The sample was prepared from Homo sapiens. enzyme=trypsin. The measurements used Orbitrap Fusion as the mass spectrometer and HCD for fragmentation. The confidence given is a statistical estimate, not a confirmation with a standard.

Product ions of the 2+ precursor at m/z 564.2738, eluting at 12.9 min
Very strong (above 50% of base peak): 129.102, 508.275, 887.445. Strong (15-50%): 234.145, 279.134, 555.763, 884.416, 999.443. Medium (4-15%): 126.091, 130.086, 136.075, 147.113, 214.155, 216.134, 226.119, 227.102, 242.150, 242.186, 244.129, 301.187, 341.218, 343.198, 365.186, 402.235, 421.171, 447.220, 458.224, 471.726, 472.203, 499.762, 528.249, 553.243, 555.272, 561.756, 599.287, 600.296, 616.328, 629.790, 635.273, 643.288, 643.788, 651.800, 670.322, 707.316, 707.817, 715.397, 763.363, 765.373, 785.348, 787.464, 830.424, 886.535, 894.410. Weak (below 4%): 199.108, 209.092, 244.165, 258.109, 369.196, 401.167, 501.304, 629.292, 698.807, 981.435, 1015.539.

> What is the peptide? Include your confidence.
KDVDAAYMSK
Posterior probability: 99%

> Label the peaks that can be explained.
147.11 is y1, 234.15 is y2, 365.19 is y3, 528.25 is y4, 599.29 is y5, 670.32 is y6, 785.35 is y7, 884.42 is y8, 999.44 is y9, 244.13 is b2, 343.20 is b3, 458.22 is b4, 600.30 is b6, 763.36 is b7, 894.41 is b8, 981.44 is b9, 129.10 is y1-H2O, 130.09 is y1-NH3, 226.12 is b2-H2O, 227.10 is b2-NH3, 216.13 is a2, 555.27 is precursor-H2O^2, 555.76 is precursor-NH3^2, 258.11 is int. DAA, 401.17 is int. DVDA, 421.17 is int. DAAY, 136.08 is immonium Y

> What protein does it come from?
Keratin, type II cytoskeletal 7 (KRT7, P08729), residues 199 to 208.

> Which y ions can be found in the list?
y1, y2, y3, y4, y5, y6, y7, y8 and y9.

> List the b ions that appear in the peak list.
b2, b3, b4, b6, b7, b8 and b9.

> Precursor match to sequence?
Calc. m/z 564.2737, error +0.2 ppm.